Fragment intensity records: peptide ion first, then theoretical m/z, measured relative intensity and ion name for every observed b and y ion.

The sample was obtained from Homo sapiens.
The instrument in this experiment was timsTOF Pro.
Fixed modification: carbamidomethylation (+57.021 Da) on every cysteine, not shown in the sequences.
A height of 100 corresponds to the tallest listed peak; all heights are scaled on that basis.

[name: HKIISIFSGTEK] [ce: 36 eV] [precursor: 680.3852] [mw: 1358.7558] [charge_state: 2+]
266.16 = 100 <b2>
379.25 = 62 <b3>
434.22 = 63 <y4>
492.33 = 67 <b4>
521.26 = 34 <y5>
668.33 = 68 <y6>
692.45 = 50 <b6>
781.41 = 60 <y7>
839.51 = 45 <b7>
868.44 = 96 <y8>
926.55 = 25 <b8>
981.53 = 59 <y9>
1084.61 = 28 <b10>
1094.61 = 41 <y10>
1222.70 = 33 <y11>
END

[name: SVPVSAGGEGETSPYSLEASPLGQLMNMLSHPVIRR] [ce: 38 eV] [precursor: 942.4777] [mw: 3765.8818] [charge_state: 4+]
284.16 = 74 <b3>
383.23 = 73 <b4>
611.85 = 71 <y10²⁺>
655.34 = 41 <b8>
784.38 = 64 <b9>
826.45 = 68 <y14²⁺>
841.41 = 70 <b10>
931.52 = 51 <y16²⁺>
970.45 = 64 <b11>
975.03 = 100 <y17²⁺>
1010.55 = 84 <y18²⁺>
1075.07 = 73 <y19²⁺>
1131.61 = 50 <y20²⁺>
1158.53 = 15 <b13>
1175.13 = 34 <y21²⁺>
1305.19 = 7 <y23²⁺>
1418.64 = 54 <b15>
END

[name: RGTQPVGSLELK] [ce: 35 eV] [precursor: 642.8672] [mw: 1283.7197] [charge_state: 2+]
389.24 = 57 <y3>
443.24 = 100 <b4>
502.32 = 55 <y4>
639.36 = 66 <b6>
646.38 = 42 <y6>
696.38 = 60 <b7>
783.41 = 38 <b8>
896.49 = 35 <b9>
1025.54 = 28 <b10>
1138.62 = 33 <b11>
END

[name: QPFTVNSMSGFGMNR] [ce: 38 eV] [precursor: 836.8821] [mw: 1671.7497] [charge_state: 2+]
373.19 = 86 <b3>
474.23 = 100 <b4>
681.31 = 100 <y6>
768.35 = 56 <y7>
899.39 = 85 <y8>
905.42 = 76 <b8>
986.42 = 58 <y9>
1100.46 = 79 <y10>
1199.53 = 76 <y11>
END

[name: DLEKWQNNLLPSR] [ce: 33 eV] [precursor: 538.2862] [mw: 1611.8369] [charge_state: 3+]
359.20 = 48 <y3>
472.29 = 48 <y4>
564.30 = 57 <y9²⁺>
585.37 = 68 <y5>
692.87 = 60 <y11²⁺>
699.41 = 82 <y6>
800.39 = 100 <b6>
1028.48 = 18 <b8>
1127.60 = 57 <y9>
END

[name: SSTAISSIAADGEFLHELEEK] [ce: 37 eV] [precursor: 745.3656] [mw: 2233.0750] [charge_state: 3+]
276.12 = 33 <b3>
276.16 = 24 <y2>
347.16 = 34 <b4>
405.20 = 25 <y3>
460.24 = 71 <b5>
518.28 = 41 <y4>
547.27 = 38 <b6>
587.29 = 49 <y9²⁺>
615.80 = 92 <y10²⁺>
634.30 = 31 <b7>
647.32 = 41 <y5>
708.84 = 30 <y12²⁺>
744.35 = 71 <y13²⁺>
784.38 = 54 <y6>
800.90 = 43 <y14²⁺>
844.41 = 41 <y15²⁺>
887.93 = 50 <y16²⁺>
897.47 = 22 <y7>
944.47 = 76 <y17²⁺>
979.97 = 100 <b19²⁺>
979.99 = 51 <y18²⁺>
1030.51 = 42 <y19²⁺>
1044.54 = 33 <y8>
1061.51 = 47 <b12>
1074.03 = 56 <y20²⁺>
1173.58 = 7 <y9>
1190.55 = 7 <b13>
1230.60 = 24 <y10>
1345.63 = 26 <y11>
1416.66 = 29 <y12>
END

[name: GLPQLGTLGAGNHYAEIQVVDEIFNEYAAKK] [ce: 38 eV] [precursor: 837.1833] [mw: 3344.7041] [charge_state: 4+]
346.24 = 57 <y3>
396.22 = 37 <b4>
417.28 = 62 <y4>
509.31 = 43 <b5>
580.35 = 84 <y5>
606.82 = 56 <y10²⁺>
664.33 = 74 <y11²⁺>
667.38 = 58 <b7>
713.86 = 33 <y12²⁺>
790.40 = 79 <b16²⁺>
823.43 = 61 <y7>
910.97 = 35 <b18²⁺>
948.49 = 100 <y16²⁺>
970.50 = 58 <y8>
984.01 = 67 <y17²⁺>
1083.58 = 36 <y9>
1212.63 = 19 <y10>
1327.65 = 54 <y11>
1426.72 = 37 <y12>
END

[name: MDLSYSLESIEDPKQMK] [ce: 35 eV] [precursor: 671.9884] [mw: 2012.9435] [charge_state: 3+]
534.31 = 52 <y4>
631.36 = 89 <y5>
659.34 = 85 <y11²⁺>
746.39 = 51 <y6>
784.39 = 72 <y13²⁺>
875.43 = 47 <y7>
941.96 = 100 <y16²⁺>
988.51 = 37 <y8>
1075.55 = 42 <y9>
1204.59 = 41 <y10>
END

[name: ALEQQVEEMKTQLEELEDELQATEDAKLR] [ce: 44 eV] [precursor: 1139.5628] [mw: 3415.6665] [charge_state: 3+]
487.34 = 100 <y4>
798.40 = 58 <b7>
815.92 = 27 <y14²⁺>
832.45 = 58 <y7>
903.49 = 87 <y8>
1031.55 = 28 <y9>
1072.51 = 59 <b18²⁺>
1287.62 = 71 <b11>
1310.14 = 51 <y22²⁺>
END

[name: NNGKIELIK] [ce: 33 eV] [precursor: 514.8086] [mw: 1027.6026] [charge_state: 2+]
373.28 = 82 <y3>
502.32 = 40 <y4>
527.29 = 63 <b5>
615.41 = 61 <y5>
656.34 = 68 <b6>
743.50 = 67 <y6>
769.42 = 100 <b7>
800.52 = 38 <y7>
914.57 = 77 <y8>
END